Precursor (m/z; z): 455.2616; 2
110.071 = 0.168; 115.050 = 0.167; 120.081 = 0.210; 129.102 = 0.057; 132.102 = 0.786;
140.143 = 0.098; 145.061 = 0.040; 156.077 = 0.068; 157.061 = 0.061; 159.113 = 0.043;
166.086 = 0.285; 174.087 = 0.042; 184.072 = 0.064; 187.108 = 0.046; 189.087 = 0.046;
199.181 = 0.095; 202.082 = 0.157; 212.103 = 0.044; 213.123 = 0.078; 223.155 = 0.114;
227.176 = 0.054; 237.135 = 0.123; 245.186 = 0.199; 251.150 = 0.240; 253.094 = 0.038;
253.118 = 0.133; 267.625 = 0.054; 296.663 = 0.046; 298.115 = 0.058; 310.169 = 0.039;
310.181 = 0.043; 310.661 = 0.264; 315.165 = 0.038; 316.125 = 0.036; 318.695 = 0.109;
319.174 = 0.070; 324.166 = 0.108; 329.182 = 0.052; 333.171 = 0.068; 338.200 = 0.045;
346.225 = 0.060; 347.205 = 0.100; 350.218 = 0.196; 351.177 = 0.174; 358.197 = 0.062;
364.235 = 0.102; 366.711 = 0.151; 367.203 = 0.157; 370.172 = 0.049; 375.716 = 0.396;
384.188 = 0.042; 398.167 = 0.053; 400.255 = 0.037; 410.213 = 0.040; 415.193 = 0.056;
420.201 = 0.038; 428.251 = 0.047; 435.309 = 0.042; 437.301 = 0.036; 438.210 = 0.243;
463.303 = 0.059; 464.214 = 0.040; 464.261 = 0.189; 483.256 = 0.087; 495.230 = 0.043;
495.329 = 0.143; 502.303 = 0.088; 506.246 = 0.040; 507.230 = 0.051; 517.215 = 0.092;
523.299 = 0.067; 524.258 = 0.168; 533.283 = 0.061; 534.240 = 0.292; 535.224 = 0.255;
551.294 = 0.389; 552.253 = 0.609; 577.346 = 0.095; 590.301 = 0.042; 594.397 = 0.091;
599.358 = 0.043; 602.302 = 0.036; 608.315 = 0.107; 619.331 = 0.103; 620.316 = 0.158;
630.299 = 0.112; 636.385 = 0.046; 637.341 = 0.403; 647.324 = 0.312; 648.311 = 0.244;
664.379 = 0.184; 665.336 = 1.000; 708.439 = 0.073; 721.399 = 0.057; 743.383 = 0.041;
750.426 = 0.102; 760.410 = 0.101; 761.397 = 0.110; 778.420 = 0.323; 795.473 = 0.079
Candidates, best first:
- GGSNVHIIL, 0.99
PTMs: none; Formula: C40H68N12O12; Monoisotopic mass: 908.5080 Da; Precursor mass error: +0.7 ppm; Explained intensity: 60%; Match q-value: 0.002; From protein: Fatty acid synthase (FASN, P49327); Protein positions: 396-404; Species: Homo sapiens; Observed mass: 908.509 Da
Fragment assignments:
ion	m/z
y_1	132.10
y_2	245.19
y_4	495.33
y_5	594.40
y_6	708.44
y_7	795.47
b_2	115.05
b_3	202.08
b_4	316.13
b_5	415.19
b_6	552.25
b_7	665.34
b_7(2+)	333.17
b_8	778.42
y_2-H2O	227.18
b_3-H2O	184.07
b_4-H2O	298.12
b_5-NH3	398.17
b_6-H2O	534.24
b_6-NH3	535.22
b_6-H2O(2+)	267.63
b_7-H2O	647.32
b_7-NH3	648.31
b_7-H2O(2+)	324.17
b_8-H2O	760.41
b_8-NH3	761.40
a_3	174.09
a_6	524.26
a_7	637.34
a_8	750.43
int(GS)	145.06
int(HI-CO)	223.16
int(VH)	237.14
int(HI)	251.15
int(VHI)	350.22
int(NVH)	351.18
int(HII)	364.24
int(SNVH)	438.21
int(VHII)	463.30
int(NVHI)	464.26
immonium H	110.07

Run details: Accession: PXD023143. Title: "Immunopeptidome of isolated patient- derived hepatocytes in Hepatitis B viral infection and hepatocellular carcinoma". Biological source: Homo sapiens. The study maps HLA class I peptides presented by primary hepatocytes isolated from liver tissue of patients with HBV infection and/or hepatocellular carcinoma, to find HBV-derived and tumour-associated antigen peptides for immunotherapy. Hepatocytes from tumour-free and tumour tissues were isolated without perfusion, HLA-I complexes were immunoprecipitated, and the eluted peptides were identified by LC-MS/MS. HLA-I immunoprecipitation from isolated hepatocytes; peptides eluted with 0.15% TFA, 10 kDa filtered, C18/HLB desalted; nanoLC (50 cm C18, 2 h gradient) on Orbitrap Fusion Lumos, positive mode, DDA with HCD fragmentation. The sample: extract: HLA-I bound peptides (immunoprecipitation). The peptides were not produced by a protease digestion step. Tandem mass spectra were obtained on Orbitrap Fusion Lumos by means of HCD fragmentation.